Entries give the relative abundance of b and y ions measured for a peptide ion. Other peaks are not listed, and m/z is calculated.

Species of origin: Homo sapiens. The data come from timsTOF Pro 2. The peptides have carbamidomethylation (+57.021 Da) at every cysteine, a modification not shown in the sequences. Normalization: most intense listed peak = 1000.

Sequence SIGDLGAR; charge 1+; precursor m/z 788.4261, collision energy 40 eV
```text
[246.1561, 354] "y2"
[373.1718, 299] "b4"
[416.2616, 1000] "y4"
[531.2885, 128] "y5"
[543.2773, 171] "b6"
[588.3100, 61] "y6"
[614.3144, 348] "b7"
```

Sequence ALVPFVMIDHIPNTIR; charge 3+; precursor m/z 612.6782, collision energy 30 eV
```text
[600.3464, 167] "y5"
[605.3240, 576] "y10++"
[776.9189, 1000] "y13++"
[965.5163, 333] "y8"
[1209.6409, 591] "y10"
```

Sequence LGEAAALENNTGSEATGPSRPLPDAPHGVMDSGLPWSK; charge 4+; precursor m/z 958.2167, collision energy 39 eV
```text
[300.1554, 1000] "b3"
[371.1925, 625] "b4"
[442.2296, 137] "b5"
[513.2667, 700] "b6"
[517.2769, 538] "y4"
[626.3508, 125] "b7"
[630.3610, 350] "y5"
[705.8453, 300] "y13++"
[741.3639, 675] "y14++"
[755.3934, 250] "b8"
[774.4145, 612] "y7"
[847.4037, 538] "y16++"
[1020.4819, 275] "y9"
[1175.0695, 462] "b24++"
[1201.5997, 562] "y23++"
[1345.1555, 288] "y26++"
```

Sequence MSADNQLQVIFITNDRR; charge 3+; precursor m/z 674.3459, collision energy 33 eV
```text
[219.0798, 471] "b2"
[331.2201, 363] "y2"
[446.2470, 108] "y3"
[517.7907, 402] "y8++"
[519.1868, 235] "b5"
[567.3250, 392] "y9++"
[631.3542, 343] "y10++"
[647.2454, 137] "b6"
[661.3376, 490] "y5"
[687.8962, 588] "y11++"
[751.9255, 225] "y12++"
[808.9470, 255] "y13++"
[866.4604, 637] "y14++"
[888.3880, 98] "b8"
[901.9790, 1000] "y15++"
[923.9595, 98] "b16++"
[945.4951, 490] "y16++"
[987.4564, 216] "b9"
```